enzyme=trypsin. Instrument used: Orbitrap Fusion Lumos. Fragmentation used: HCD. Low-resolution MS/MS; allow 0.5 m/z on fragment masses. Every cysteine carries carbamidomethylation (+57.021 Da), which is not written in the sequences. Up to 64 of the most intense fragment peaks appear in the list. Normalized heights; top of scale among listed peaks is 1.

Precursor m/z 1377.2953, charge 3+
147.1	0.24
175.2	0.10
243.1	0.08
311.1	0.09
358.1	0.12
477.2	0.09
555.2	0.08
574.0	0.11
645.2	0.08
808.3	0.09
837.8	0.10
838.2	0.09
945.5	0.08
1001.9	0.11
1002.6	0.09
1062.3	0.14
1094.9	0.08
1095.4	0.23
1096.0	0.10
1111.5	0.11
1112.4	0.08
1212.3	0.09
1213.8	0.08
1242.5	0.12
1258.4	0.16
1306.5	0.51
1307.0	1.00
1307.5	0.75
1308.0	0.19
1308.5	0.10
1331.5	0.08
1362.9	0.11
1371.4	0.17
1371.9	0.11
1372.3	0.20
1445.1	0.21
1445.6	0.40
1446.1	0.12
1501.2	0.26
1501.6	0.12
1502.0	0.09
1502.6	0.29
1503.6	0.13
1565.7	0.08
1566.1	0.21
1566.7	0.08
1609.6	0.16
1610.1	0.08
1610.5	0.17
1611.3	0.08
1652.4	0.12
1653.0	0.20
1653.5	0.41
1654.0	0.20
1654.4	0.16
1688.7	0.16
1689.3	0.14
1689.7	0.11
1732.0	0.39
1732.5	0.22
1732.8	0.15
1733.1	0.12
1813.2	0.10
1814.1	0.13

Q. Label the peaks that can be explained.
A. 1307.0 [y24 2+]; 1445.6 [y12]; 1732.0 [y32 2+]; 1502.6 [y13]; 1501.2 [y27 2+]; 1095.4 [y21 2+]; 1566.1 [y28 2+]; 1445.1 [y26 2+]; 1653.0 [y30 2+]; 1609.6 [y29 2+]; 1688.7 [y31 2+]; 1258.4 [y23 2+ or y34 3+]; 1503.6 [y13 M+1]; 1242.5 [b11]; 358.1 [b3]; 1001.9 [y19 2+]; 1111.5 [b10-H2O]; 175.2 [y1]; 1813.2 [y33 2+]; 838.2 [y15 2+]; 477.2 [a4]; 1112.4 [b10-H2O M+1]; 243.1 [b2]

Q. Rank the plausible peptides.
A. LEDFYSASSELFEPYYGEGGVDGDGDITRPENINAFR
Match probability: 99%
Other contenders: n/a

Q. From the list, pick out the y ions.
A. y1, y12, y13, y15, y19, y21, y24, y26, y27, y28, y29, y30, y31, y32 and y33.

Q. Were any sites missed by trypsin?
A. No missed sites.

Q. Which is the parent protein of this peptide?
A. Cap-specific mRNA (nucleoside-2'-O-)-methyltransferase 1 (Cmtr1, Q9DBC3), residues 309 to 345.

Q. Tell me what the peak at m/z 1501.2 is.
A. The peak at m/z 1501.2 is y27 2+: the last 27 residues (LFEPYYGEGGVDGDGDITRPENINAFR), charge 2+.